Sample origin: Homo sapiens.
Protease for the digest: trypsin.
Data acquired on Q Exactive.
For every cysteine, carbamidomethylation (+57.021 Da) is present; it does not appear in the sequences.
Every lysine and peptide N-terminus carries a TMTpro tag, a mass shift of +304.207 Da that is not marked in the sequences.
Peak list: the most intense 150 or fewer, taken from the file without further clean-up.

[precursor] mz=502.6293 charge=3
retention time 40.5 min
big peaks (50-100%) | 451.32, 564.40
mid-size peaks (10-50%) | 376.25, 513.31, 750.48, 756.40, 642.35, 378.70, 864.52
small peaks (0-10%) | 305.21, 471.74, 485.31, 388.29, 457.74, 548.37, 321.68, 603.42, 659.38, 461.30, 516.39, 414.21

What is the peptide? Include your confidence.
AHENWLK [confident]

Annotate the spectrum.
305.21: tag ion, 321.68: b3++, 376.25: b1, 378.70: b4++, 414.21: int(NWL), 451.32: y1, 471.74: b5++, 485.31: a2, 513.31: b2, 564.40: y2, 642.35: b3, 750.48: y3, 756.40: b4, 864.52: y4

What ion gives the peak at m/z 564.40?
The peak at m/z 564.40 is the ion y2, which here means the last 2 residues (LK), charge 1+.

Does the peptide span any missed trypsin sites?
None.

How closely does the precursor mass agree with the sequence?
The expected m/z is 502.6289, making the error +0.9 ppm.

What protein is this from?
Transport and Golgi organization protein 1 homolog (MIA3, Q5JRA6), residues 1598 to 1604.